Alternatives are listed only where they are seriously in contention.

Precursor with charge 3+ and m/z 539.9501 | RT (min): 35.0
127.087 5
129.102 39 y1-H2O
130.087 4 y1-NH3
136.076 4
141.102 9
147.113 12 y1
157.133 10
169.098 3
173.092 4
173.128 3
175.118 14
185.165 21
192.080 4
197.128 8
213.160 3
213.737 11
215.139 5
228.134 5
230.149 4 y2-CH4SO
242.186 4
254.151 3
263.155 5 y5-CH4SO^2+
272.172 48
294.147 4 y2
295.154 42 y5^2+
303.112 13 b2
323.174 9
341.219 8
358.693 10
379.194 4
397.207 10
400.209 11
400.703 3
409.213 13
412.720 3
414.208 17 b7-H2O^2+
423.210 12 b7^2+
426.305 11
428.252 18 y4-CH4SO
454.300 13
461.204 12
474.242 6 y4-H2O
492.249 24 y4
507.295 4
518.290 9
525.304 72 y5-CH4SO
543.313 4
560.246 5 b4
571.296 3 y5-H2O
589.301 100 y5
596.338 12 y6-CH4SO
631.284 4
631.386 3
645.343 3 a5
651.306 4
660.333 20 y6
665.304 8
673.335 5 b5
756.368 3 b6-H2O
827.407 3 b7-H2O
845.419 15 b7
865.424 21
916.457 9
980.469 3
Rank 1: [Carbamyl]-MQKEITALAPPTM[Oxidation]K (fairly confident)
PTMs: carbamylation on the N-terminus and oxidation on M13
Monoisotopic mass: 1616.8266 Da
Precursor mass error: +1.2 ppm
Explained intensity: 56%
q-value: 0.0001
Precursor neutral mass: 1616.828 Da
Order not shown by the fragments: M1-Q2, K3-E4, T6-A7, P11-T12

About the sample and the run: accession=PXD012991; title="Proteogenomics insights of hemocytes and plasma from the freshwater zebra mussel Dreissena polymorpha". The sample originates from Dreissena polymorpha. Proteolysis was carried out with trypsin. Spectra from Q Exactive.